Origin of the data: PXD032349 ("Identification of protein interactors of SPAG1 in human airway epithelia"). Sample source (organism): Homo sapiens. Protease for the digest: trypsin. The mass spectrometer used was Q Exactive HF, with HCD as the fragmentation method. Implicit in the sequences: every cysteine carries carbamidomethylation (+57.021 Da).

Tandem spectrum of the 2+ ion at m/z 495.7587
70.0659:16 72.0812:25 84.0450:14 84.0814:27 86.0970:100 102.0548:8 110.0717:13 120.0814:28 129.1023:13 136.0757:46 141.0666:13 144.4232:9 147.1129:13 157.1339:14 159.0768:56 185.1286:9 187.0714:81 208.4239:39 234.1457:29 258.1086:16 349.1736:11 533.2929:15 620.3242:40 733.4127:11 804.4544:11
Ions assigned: 86.0970 imm. L/I, 187.0714 b(2), 159.0768 a(2), 620.3242 y(6), 234.1457 y(2), 84.0814 imm. K-NH3, 258.1086 b(3), 533.2929 y(5), 157.1339 int(AL-CO), 84.0450 imm. E-H2O, 147.1129 y(1), 129.1023 y(1)-H2O, 733.4127 y(7), 349.1736 y(3), 804.4544 y(8), 185.1286 int(AL), 102.0548 imm. E
Ranking:
  GEALSALDSK (prob. 99%)
Chemical formula: C41H71N11O17
Calculated mass: 989.5029 Da
Precursor error: -0.1 ppm
Matched intensity: 71%
Protein's organism: Homo sapiens
Precursor neutral mass: 989.503 Da